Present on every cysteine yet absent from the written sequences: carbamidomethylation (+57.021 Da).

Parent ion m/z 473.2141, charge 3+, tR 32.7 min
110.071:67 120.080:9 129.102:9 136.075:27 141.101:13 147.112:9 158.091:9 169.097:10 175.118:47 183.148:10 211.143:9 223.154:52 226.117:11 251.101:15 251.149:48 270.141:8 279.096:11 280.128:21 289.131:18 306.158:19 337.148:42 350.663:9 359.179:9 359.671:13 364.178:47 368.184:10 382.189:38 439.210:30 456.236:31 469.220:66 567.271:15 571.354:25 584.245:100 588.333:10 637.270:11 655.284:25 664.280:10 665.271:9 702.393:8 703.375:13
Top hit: HIMGQN(-17.03)VADYMR (likely, 70%)
Precursor neutral mass: 1416.620 Da
Peak labels: 110.07 is Imm-H, 136.08 is Imm-Y, 158.09 is y1-NH3, 175.12 is y1, 223.15 is a2, 251.10 is int(DY-CO), 251.15 is b2, 279.10 is int(DY), 289.13 is y2-NH3, 306.16 is y2, 364.18 is b3-H2O, 382.19 is b3, 439.21 is b4, 469.22 is y3, 567.27 is b5, 584.25 is y4, 637.27 is y5-H2O, 655.28 is y5, 664.28 is b6

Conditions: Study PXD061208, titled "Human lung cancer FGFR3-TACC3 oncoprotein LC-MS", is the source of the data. The origin of the sample is Homo sapiens. Proteins were proteolysed with trypsin. Mass spectrometer: Orbitrap Exploris 480. Fragmentation method: HCD.